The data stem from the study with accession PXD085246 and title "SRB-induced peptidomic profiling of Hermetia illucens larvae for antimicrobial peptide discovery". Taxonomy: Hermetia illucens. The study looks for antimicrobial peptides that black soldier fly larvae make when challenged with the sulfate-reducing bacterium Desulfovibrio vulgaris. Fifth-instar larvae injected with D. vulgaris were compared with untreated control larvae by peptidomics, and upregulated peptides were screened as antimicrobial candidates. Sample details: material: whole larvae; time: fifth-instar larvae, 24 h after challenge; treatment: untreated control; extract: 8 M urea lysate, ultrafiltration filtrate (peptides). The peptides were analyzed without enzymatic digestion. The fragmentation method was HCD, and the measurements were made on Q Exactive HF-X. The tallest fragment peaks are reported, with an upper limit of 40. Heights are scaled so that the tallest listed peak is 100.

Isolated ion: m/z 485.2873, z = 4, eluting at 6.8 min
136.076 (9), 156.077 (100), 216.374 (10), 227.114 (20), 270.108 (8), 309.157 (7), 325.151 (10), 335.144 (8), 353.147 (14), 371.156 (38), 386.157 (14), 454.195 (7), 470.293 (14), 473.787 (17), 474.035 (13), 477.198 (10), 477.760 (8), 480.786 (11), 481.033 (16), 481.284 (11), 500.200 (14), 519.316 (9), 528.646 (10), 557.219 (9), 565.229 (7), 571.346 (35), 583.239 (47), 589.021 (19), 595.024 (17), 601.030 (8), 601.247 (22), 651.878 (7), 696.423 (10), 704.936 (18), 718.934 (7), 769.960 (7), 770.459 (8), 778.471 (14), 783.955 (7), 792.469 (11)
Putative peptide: GRVIRAQRKGAGSVFKAH (toss-up, 60%)
Observed mass: 1937.120 Da
Annotated peaks:
156.08: y1
227.11: y2
718.93: b14++
792.47: b15++
528.65: b15+++
571.35: b16+++
595.02: b17+++
783.96: b15-NH3++
480.79: precursor-H2O++++
481.03: precursor-NH3++++
481.28: precursor-NH3++++ M+1